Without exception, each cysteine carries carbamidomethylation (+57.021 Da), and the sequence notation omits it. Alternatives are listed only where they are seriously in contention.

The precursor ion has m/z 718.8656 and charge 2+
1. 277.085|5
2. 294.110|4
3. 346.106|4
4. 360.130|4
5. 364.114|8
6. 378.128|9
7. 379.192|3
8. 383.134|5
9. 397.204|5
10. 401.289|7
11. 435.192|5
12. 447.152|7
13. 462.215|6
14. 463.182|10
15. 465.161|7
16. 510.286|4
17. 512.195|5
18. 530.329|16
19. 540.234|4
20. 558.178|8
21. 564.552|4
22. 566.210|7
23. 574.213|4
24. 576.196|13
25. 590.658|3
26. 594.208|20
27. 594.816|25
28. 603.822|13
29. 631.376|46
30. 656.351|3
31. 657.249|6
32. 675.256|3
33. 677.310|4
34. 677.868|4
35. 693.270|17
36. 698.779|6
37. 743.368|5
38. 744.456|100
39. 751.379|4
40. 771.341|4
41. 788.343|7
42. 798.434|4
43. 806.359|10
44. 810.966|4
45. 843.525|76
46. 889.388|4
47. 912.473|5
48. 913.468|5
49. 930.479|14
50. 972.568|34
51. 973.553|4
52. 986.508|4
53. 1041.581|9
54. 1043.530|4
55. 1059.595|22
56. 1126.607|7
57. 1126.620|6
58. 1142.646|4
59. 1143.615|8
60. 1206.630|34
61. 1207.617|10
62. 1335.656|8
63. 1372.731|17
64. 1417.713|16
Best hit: TEM[Oxidation]SEVLTEILR
Assignment confidence: 99%
Not ruled out: none close
Modifications: oxidation on M3; Calculated mass: 1435.7228 Da; Share of listed intensity explained: 71%; Cleavages seen: 9 of 11; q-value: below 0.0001; Observed mass: 1435.717 Da; Order taken from the database: I10-R12
Annotated peaks: 744.456 -> y6, 843.525 -> y7, 631.376 -> y5, 972.568 -> y8, 1206.630 -> y10, 594.816 -> y10-H2O^2, 1059.595 -> y9, 594.208 -> b5, 693.270 -> b6, 530.329 -> y4, 576.196 -> b5-H2O, 603.822 -> y10^2, 806.359 -> b7, 463.182 -> int(M[Oxidation]SEV), 1041.581 -> y9-H2O, 378.128 -> b3, 1335.656 -> y11, 364.114 -> int(EM[Oxidation]S), 447.152 -> b4-H2O, 401.289 -> y3, 566.210 -> a5, 788.343 -> b7-H2O, 465.161 -> b4, 277.085 -> int(EM[Oxidation]), 889.388 -> b8-H2O, 346.106 -> int(EM[Oxidation]S-H2O), 675.256 -> b6-H2O

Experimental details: Sampled organism(s): Bos taurus. Proteolytic enzyme: trypsin. Spectrometer: timsTOF Pro.